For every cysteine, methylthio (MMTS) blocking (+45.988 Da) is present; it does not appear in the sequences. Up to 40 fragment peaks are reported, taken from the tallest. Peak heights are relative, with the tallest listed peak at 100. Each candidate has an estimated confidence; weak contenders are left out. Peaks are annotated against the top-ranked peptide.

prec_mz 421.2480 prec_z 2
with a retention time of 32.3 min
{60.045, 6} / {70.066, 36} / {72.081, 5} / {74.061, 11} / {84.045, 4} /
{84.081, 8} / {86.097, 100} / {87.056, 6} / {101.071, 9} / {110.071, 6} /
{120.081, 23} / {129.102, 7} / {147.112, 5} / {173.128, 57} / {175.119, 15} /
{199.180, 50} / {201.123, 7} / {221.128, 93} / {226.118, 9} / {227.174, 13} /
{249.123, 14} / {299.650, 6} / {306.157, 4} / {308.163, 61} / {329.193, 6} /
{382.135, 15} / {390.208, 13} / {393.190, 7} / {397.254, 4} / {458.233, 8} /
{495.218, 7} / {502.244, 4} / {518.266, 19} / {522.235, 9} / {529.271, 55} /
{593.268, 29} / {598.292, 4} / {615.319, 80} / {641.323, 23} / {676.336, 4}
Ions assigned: 175.119: y(1) +R | 390.208: y(3) +QS | 518.266: y(4) +Q | 615.319: y(5) +P | 308.163: y(5)++ | 227.174: b(2) +IL | 598.292: y(5)-NH3 | 299.650: y(5)-NH3++ | 199.180: a(2) | 226.118: PQ internal | 60.045: imm(S) | 70.066: imm(P) | 84.045: imm(Q-NH3) | 86.097: imm(L/I) | 101.071: imm(Q)
Proposed peptide: ILPQQSR, good, 95%
Mods: none
Chemical formula: C36H64N12O11
Intensity explained: 51%
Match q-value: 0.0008
Order taken from the database: Q5-S6

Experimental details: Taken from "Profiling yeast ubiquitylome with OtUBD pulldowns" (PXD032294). The sample analysed here came from Saccharomyces cerevisiae. Sample details: material: whole cell lysate, affinity pulldown eluate; medium: YPD; time: mid-exponential phase. Digestion of the proteins employed trypsin. These spectra were measured on Q Exactive.